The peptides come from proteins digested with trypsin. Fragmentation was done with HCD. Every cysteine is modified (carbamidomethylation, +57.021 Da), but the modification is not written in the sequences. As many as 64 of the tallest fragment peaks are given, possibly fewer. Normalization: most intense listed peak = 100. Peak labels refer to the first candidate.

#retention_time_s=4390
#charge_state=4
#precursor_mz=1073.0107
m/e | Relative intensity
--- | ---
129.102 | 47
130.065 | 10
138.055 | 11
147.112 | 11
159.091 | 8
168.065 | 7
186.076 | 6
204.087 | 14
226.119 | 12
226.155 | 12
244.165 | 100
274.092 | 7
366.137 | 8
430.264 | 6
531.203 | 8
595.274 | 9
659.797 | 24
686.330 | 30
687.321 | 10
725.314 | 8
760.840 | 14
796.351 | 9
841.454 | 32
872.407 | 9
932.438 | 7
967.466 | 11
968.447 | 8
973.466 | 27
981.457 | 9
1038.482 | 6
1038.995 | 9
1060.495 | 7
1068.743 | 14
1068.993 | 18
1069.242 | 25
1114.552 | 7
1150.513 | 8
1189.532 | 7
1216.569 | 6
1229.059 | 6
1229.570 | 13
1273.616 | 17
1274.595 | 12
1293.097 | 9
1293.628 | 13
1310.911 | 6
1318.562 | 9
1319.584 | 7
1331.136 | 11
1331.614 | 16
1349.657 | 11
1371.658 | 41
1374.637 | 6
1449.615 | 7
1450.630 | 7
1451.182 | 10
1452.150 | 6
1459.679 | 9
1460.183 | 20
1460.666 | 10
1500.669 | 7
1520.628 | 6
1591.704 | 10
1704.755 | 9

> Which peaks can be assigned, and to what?
129.10: y1-H2O; 147.11: y1; 159.09: immonium W; 226.12: PQ internal; 226.16: y2-H2O; 244.17: y2; 430.26: y4; 531.20: PCCL internal; 595.27: b9²⁺; 659.80: b10²⁺; 686.33: y11²⁺; 725.31: b11²⁺; 760.84: b12²⁺; 796.35: b13²⁺; 841.45: y7; 872.41: y14²⁺; 932.44: b7; 973.47: b24³⁺; 981.46: b16²⁺; 1038.48: b17²⁺; 1060.50: b8; 1068.74: precursor-NH3⁴⁺; 1068.99: precursor-NH3⁴⁺ iso1; 1069.24: precursor-NH3⁴⁺ iso2; 1114.55: y9; 1189.53: b9; 1229.06: y20²⁺; 1229.57: y20²⁺ iso1; 1273.62: b21²⁺; 1274.60: y10; 1293.10: y21²⁺; 1318.56: b10; 1331.14: b22²⁺; 1349.66: y22²⁺; 1371.66: y11; 1449.62: b11; 1450.63: b11 iso1; 1451.18: b24-NH3²⁺; 1459.68: b24²⁺; 1460.18: b24²⁺ iso1; 1500.67: y12; 1591.70: b13; 1704.76: b14

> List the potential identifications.
EEQLREFQEEMAALKENLLEDDKEPCCLPQWSVPK
Probability: 99%
Other contenders: -